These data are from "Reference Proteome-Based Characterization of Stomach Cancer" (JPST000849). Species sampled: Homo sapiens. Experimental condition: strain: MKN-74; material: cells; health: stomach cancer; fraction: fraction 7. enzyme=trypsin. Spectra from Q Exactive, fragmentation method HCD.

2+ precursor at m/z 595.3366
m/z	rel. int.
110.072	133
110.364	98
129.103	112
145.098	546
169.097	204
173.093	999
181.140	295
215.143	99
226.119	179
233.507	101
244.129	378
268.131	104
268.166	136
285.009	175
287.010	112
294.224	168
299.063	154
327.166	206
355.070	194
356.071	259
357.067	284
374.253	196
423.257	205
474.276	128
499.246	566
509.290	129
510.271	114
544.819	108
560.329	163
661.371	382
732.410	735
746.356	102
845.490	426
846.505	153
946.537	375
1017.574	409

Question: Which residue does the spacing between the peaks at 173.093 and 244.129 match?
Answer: With a residue mass of 71.037, alanine (A) matches the gap of 71.036.

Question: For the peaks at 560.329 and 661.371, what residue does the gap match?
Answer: The step is 101.042; threonine (T) has residue mass 101.048 and matches it.

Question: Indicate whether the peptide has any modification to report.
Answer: Yes. To report: a heavy SILAC label on R11.

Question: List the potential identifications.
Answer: {"TAATLATHELR(+6)": "99%"}

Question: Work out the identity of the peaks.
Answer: 110.072 is immonium H, 145.098 is a2, 173.093 is b2, 181.140 is y1, 226.119 is b3-H2O, 244.129 is b3, 294.224 is y2, 327.166 is b4-H2O, 423.257 is y7++, 509.290 is y9++, 544.819 is y10++, 560.329 is y4, 661.371 is y5, 732.410 is y6, 845.490 is y7, 946.537 is y8, 1017.574 is y9

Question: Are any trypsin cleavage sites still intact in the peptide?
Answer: No.

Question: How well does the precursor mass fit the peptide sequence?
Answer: Using the theoretical m/z of 595.3352, one obtains an error of +2.4 ppm.

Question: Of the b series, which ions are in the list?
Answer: b2 and b3.